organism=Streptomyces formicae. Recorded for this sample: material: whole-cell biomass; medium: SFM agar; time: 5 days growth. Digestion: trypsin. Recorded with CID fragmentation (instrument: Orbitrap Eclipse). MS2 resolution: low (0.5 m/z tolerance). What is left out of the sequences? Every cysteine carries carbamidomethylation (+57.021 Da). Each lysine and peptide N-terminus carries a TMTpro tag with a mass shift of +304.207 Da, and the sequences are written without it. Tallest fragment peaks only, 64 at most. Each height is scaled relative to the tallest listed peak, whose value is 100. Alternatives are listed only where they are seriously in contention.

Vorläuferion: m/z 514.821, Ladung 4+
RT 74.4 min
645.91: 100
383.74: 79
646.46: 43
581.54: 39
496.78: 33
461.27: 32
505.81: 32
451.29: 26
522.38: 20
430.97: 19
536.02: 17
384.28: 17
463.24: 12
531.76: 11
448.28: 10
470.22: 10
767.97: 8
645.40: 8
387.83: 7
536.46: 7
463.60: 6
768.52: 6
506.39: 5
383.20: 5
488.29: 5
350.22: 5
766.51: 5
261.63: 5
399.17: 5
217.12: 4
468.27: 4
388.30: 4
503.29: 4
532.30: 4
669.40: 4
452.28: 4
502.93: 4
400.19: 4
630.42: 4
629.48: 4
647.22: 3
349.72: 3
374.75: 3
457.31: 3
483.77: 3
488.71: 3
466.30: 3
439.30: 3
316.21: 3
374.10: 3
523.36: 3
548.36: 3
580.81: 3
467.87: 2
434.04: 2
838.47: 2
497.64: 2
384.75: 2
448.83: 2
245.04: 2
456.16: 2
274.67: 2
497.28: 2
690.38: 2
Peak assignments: y4++ = 383.74, y5++ = 448.28, y1 = 451.29, y1 isotope = 452.28, y2 = 522.38, y2 isotope = 523.36, b4++ = 531.76, b5++ = 581.54, b6++ = 645.91, y3 = 669.40, y4 = 766.51
Leading candidate: KDPLVEPFAK
Chance of being right: 99%
Alternative assignments: -
Chemical formula: C78[13C]21H161N15[15N]6O24
Calculated monoisotopic mass: 2055.2550 Da
Cleavages seen: 6 of 9
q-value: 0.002
Protein: Sugar ABC transporter, sugar-binding protein (KY5_1999c, A0A291Q6B2)
Location: 367-376
Taxon: Streptomyces formicae
Neutral mass: 2055.255 Da